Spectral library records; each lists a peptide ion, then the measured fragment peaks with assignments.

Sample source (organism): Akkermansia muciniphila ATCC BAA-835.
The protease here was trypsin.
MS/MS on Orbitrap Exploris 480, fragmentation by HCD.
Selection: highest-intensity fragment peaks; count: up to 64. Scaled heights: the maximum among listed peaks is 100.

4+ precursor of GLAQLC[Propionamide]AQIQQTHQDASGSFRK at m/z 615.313
101.071: 29 (immonium Q)
104.017: 18
104.053: 17
120.081: 35 (immonium F)
129.102: 39 (y1-H2O)
136.076: 44
143.118: 100 (a2)
147.059: 22
171.113: 58 (b2)
183.077: 15
197.129: 14
200.103: 67 (internal-AQ)
242.150: 27 (b3)
260.105: 17
260.142: 16 (internal-LC[Propionamide]-CO)
283.144: 21
288.137: 16 (internal-LC[Propionamide])
313.187: 17 (internal-LAQ)
370.207: 15 (b4)
374.148: 21 (internal-C[Propionamide]AQ)
412.724: 28
486.260: 18
487.233: 15 (internal-AQLC[Propionamide])
566.778: 16 (y10²⁺)
580.305: 14
594.338: 14 (y5)
601.304: 14 (y16³⁺)
609.318: 18
617.296: 23 (y11²⁺)
651.333: 15
659.319: 24 (y17³⁺)
672.319: 16 (y12-H2O²⁺)
672.817: 27 (y12-NH3²⁺)
681.342: 36
681.833: 17
682.371: 16
697.013: 15 (y18³⁺)
727.384: 28
728.358: 21
733.693: 23
736.357: 29 (y13-H2O²⁺)
736.850: 62 (y13-NH3²⁺)
743.490: 14
745.361: 47 (y13²⁺)
752.399: 26 (y7)
767.420: 17
779.428: 27
784.423: 16
791.431: 19
801.902: 76 (y14²⁺)
807.393: 23
814.516: 16
824.442: 79
856.932: 14 (y15-H2O²⁺)
857.423: 39 (y15-NH3²⁺)
865.936: 39 (y15²⁺)
901.452: 76 (y16²⁺)
928.455: 18
953.491: 16
988.474: 46 (y17²⁺)
991.605: 34
995.493: 20 (y9)
1045.022: 16 (y18²⁺)
1045.527: 24 (y18²⁺+i)
Reliability: strong

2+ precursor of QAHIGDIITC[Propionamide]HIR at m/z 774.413
110.071: 17 (immonium H)
122.069: 3
129.102: 3
138.067: 2
172.109: 2 (a2)
175.119: 7 (y1)
182.092: 5 (b2-H2O)
200.141: 2
209.104: 3 (internal-AH)
223.155: 10 (internal-HI-CO)
251.150: 10 (internal-HI)
288.204: 3 (y2)
292.139: 4
319.151: 12 (b3-H2O)
320.135: 20 (b3-NH3)
337.161: 40 (b3)
337.214: 2
350.183: 4
404.242: 2
405.225: 8
407.203: 1
422.249: 4 (a4)
423.198: 3 (internal-HIGD)
425.260: 3 (y3)
432.234: 5 (b4-H2O)
433.219: 7 (b4-NH3)
450.246: 9 (b4)
489.266: 2
490.242: 3 (b5-NH3)
507.266: 2 (b5)
508.285: 1
599.305: 6 (y4)
604.277: 4 (b6-H2O)
605.267: 8 (b6-NH3)
606.339: 2
622.293: 5 (b6)
625.368: 4
665.863: 2
674.860: 61 (y11²⁺)
690.355: 1
700.355: 14 (y5)
710.381: 6 (y12²⁺)
718.346: 4 (b7-NH3)
733.346: 2
735.377: 4 (b7)
739.408: 2
756.400: 7
756.890: 11
765.404: 57 (prec-H2O²⁺)
765.709: 2
765.898: 85 (prec-NH3²⁺)
813.439: 18 (y6)
831.440: 2 (b8-NH3)
846.421: 2
848.460: 2 (b8)
926.524: 19 (y7)
977.478: 2
1041.553: 12 (y8)
1081.556: 3
1098.572: 100 (y9)
1106.513: 2
1211.656: 41 (y10)
1235.569: 3
1348.702: 10 (y11)
Reliability: strong

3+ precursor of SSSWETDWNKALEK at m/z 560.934
102.055: 25 (immonium E)
120.081: 11
129.066: 15
129.102: 14 (y1-H2O)
130.065: 10
130.086: 8 (y1-NH3)
132.081: 7
147.076: 42 (a2)
147.112: 15 (y1)
157.061: 10 (b2-H2O)
157.133: 82
159.091: 32 (immonium W)
175.071: 25 (b2)
175.119: 9
185.128: 67
187.086: 6
215.139: 14
216.101: 4
243.133: 15
244.093: 9 (b3-H2O)
246.124: 25
258.144: 8 (y2-H2O)
274.119: 22
276.155: 8 (y2)
283.103: 8
303.177: 5
312.178: 14
314.171: 45 (internal-ALE)
316.130: 6
360.198: 21
389.242: 5 (y3)
403.159: 6 (internal-SWE)
427.257: 8
431.235: 44
444.751: 7 (y7²⁺)
460.275: 11 (y4)
468.226: 5
487.226: 7
502.263: 5 (y8²⁺)
546.261: 54
552.787: 21 (y9²⁺)
588.373: 6 (y5)
603.637: 5
608.304: 23 (y10-H2O²⁺)
617.309: 32 (y10²⁺)
678.312: 8
693.331: 100
701.832: 7 (y11-NH3²⁺)
702.432: 9
710.348: 30 (y11²⁺)
744.858: 6 (y12-H2O²⁺)
753.863: 29 (y12²⁺)
784.912: 5
797.382: 6 (y13²⁺)
806.415: 54
888.491: 15 (y7)
917.453: 7
918.450: 7
935.458: 57
958.467: 5
1003.521: 13 (y8)
1087.527: 5
1104.567: 25 (y9)
1233.613: 17 (y10)
Reliability: very strong

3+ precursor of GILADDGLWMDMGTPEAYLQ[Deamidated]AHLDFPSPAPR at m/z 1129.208
120.081: 20 (immonium F)
125.520: 15
129.102: 68
136.076: 28 (immonium Y)
143.118: 15 (a2)
171.113: 14 (b2)
175.119: 22 (y1)
205.100: 19
227.103: 18
284.197: 18 (b3)
342.130: 46
461.205: 15 (internal-PEAY)
489.198: 13
530.303: 16
585.300: 13
624.349: 20 (y6)
642.320: 17 (b7)
730.415: 14
755.390: 14 (b8)
771.412: 39 (y7)
787.444: 67
858.480: 45
886.449: 17 (y8)
930.464: 13
941.483: 13 (b9)
954.980: 38
955.490: 55 (y17²⁺)
989.520: 58
1003.989: 13
1004.469: 23
1008.489: 13
1012.974: 57
1013.476: 100
1022.542: 30
1034.530: 27 (y19²⁺)
1036.438: 13
1097.549: 15
1099.550: 13
1100.034: 25 (y20²⁺)
1100.595: 19
1111.542: 13
1118.550: 62
1136.589: 19 (y10)
1157.563: 33 (y21²⁺)
1164.584: 18
1169.588: 18
1207.614: 22 (y11)
1222.595: 15
1223.077: 33 (y22²⁺)
1231.648: 41
1283.670: 13
1315.637: 15
1316.124: 53 (y23²⁺)
1317.646: 14
1335.637: 19
1336.692: 13
1362.693: 19
1398.715: 13
1400.705: 19
1401.187: 13
1401.640: 19
1449.726: 34 (y13)
1536.737: 21
1537.743: 31
Reliability: strong
Other possibilities: GILADDGLWMDMGTPEAYLQAHLDFPSPAPR isolated at M+1 - very weak